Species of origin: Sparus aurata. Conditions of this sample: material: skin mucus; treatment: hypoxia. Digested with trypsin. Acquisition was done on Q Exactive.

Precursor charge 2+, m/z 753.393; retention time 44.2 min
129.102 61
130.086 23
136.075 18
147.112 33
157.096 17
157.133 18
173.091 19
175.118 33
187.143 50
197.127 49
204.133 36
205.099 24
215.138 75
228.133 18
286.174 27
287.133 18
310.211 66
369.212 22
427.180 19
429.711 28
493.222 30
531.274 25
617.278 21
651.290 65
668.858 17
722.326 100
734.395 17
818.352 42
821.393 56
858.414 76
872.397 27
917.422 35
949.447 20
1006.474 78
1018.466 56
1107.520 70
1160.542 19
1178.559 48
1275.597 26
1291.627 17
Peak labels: 129.102 [y1-H2O], 130.086 [y1-NH3], 147.112 [y1], 173.091 [int(AT)], 187.143 [a2], 197.127 [b2-H2O], 204.133 [y2], 215.138 [b2], 228.133 [int(QV)], 286.174 [int(TIA)], 287.133 [int(TGQ)], 310.211 [b3-H2O], 493.222 [y5], 651.290 [y7], 722.326 [y8], 821.393 [y9], 949.447 [y10], 1006.474 [y11], 1107.520 [y12], 1160.542 [y13-H2O], 1178.559 [y13]
Assignment: ITIATGQVAGTSSDGK (confidence 99%)
Modifications: none
Chemical formula: C62H108N18O25
Share of listed intensity explained: 64%
Bonds covered: 11 of 15
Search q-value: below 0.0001
Looks chimeric with: TMGSLTVSNPQGC(+57.02)R (2+), giving 175.118 [y1], 617.278 [y5], 818.352 [y7], 917.422 [y8], 1018.466 [y9], 1275.597 [y12]